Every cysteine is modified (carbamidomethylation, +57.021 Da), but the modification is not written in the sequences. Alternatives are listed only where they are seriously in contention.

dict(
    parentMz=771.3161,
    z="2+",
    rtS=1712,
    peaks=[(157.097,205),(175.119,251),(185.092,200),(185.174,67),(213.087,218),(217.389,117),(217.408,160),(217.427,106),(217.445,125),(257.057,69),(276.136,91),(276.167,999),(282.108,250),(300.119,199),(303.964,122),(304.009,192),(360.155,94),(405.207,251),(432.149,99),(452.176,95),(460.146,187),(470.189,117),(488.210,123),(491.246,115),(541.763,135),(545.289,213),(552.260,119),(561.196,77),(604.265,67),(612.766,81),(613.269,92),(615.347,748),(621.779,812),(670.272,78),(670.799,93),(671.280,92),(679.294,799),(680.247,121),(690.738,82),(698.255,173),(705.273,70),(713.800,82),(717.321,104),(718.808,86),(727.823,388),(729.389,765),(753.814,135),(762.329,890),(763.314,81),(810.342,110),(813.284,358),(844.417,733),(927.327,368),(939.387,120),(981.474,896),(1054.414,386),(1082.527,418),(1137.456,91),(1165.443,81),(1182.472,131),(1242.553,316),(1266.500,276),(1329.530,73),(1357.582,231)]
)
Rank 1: DPFQDEEEGSSSSK (very likely, 90%)
Calculated mass: 1540.6165 Da; Bond coverage: 7 of 13
Annotated peaks:
- 185.09: a2
- 213.09: b2
- 360.16: b3
- 470.19: y9++
- 488.21: b4
- 552.26: y6
- 713.80: y13++
- 810.34: y8
- 939.39: y9
- 1054.41: y10
- 1165.44: y11-NH3
- 1182.47: y11
- 1329.53: y12
Looks chimeric with: SPDCTHDNPLETR, 2+, precursor 771.34. Ions: y1 175.12, y2 276.17, b3 300.12, y3 405.21, b4 460.15, b5 561.20, y5 615.35, b6 698.26, y6 729.39, b7 813.28, y7 844.42, b8 927.33, y8 981.47, b10 1137.46, y10 1242.55, b11 1266.50, y11 1357.58

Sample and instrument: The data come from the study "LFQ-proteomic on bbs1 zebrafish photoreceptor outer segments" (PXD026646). Taxon: Danio rerio. Study of the role of Bbs1/BBSome in zebrafish photoreceptor outer segment protein composition. Outer segments were mechanically isolated and sucrose-gradient enriched from adult (5 month) zygotic bbs1 mutants and wild-type sibling controls (4 pooled samples each) and analysed by label-free quantitative proteomics. Protease: trypsin. Spectra were acquired by HCD fragmentation; the instrument was Q Exactive HF.